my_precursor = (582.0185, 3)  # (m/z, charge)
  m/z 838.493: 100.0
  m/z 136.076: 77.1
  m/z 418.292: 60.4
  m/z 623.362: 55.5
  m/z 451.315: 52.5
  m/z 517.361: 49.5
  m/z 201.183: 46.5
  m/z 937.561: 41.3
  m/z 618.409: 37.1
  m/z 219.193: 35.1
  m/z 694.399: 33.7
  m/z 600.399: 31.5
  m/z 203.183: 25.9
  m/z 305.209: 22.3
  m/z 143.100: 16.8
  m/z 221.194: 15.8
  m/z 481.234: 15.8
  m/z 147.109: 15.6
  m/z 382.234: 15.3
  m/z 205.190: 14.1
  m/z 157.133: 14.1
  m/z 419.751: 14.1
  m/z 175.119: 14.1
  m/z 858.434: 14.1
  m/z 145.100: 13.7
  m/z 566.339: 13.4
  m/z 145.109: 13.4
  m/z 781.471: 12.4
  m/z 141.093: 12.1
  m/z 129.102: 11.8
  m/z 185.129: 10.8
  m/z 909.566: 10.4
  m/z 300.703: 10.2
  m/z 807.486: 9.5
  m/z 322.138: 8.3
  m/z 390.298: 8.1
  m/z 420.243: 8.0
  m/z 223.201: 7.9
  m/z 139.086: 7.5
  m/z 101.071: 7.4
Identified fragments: b5 at 838.493, imm Y at 136.076, b1 at 418.292, y3 at 623.362, y1 at 451.315, b2 at 517.361, b6 at 937.561, b3 at 618.409, y4 at 694.399, b3-H2O at 600.399, intact tag at 305.209, LA-CO internal at 157.133, y2 at 566.339, b4 at 781.471, LA internal at 185.129, a6 at 909.566, y5 at 807.486, TYG internal at 322.138, a1 at 390.298
What it could be:
1. (itraq8)-LVTYGVLAGDK(itraq8) (high)
Precursor error: -3.2 ppm
Explained intensity: 66%
Taxon: Microcystis aeruginosa
Observed mass: 1743.034 Da

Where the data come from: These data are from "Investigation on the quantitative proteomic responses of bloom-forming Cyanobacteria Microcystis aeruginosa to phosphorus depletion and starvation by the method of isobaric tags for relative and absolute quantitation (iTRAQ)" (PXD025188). Material from Microcystis aeruginosa was analysed. Sample conditions: strain: FACHB-905; material: cells; medium: BG-11 with varied phosphorus; time: 7 days; mixed conditions: phosphorus 5.4 mg/L (2 replicates), 0.054 mg/L (3 replicates), 0 mg/L (3 replicates); fraction: SCX fraction 6. The peptides result from digestion with trypsin. Acquisition: HCD on Q Exactive HF.